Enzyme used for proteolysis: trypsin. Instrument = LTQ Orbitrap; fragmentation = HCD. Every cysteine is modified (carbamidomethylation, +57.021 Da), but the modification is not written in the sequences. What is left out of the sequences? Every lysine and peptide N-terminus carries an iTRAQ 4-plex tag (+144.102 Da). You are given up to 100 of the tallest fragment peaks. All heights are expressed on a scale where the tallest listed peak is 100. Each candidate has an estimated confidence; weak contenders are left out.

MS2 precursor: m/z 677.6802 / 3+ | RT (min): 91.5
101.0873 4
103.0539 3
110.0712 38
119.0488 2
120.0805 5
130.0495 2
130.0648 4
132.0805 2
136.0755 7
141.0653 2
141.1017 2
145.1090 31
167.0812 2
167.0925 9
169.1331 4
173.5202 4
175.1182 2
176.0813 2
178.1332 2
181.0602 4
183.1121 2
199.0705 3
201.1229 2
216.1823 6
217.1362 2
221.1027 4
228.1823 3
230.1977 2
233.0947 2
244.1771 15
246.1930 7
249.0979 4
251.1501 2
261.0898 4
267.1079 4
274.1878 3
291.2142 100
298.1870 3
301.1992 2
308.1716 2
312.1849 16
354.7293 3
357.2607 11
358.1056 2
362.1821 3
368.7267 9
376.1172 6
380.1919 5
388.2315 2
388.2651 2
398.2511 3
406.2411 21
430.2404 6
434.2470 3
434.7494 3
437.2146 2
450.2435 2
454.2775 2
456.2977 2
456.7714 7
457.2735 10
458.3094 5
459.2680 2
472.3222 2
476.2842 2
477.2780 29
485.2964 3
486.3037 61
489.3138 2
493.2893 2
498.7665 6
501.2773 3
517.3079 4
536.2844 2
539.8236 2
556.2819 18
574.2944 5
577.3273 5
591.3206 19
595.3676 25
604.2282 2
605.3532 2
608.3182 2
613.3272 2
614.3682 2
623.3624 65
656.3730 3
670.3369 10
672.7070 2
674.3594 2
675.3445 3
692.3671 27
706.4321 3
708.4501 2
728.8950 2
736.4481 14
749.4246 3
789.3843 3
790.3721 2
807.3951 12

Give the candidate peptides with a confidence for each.
VIEHIMEDLDTNADK
Conf.: 0.99

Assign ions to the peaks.
y_1 = 291.2142, y_2 = 406.2411, y_3 = 477.2780, y_4 = 591.3206, y_5 = 692.3671, y_6 = 807.3951, b_1 = 244.1771, b_2 = 357.2607, b_3 = 486.3037, b_4 = 623.3624, b_4(2+) = 312.1849, b_5 = 736.4481, b_5(2+) = 368.7267, b_6(2+) = 434.2470, b_7(2+) = 498.7665, b_8(2+) = 556.2819, b_10(2+) = 670.3369, y_1-NH3 = 274.1878, y_2-H2O = 388.2315, y_3-H2O = 459.2680, y_4-NH3 = 574.2944, y_5-H2O = 674.3594, y_5-NH3 = 675.3445, y_6-H2O = 789.3843, y_6-NH3 = 790.3721, b_4-H2O = 605.3532, a_1 = 216.1823, a_3 = 458.3094, a_4 = 595.3676, a_5 = 708.4501, ME-CO internal = 233.0947, EH-H2O internal = 249.0979, HI internal = 251.1501, ME internal = 261.0898, EH internal = 267.1079, MED-H2O internal = 358.1056, IEH-H2O internal = 362.1821, MED internal = 376.1172, IEH internal = 380.1919, immonium H = 110.0712, tag ion = 145.1090, b_6(2+) isotope = 434.7494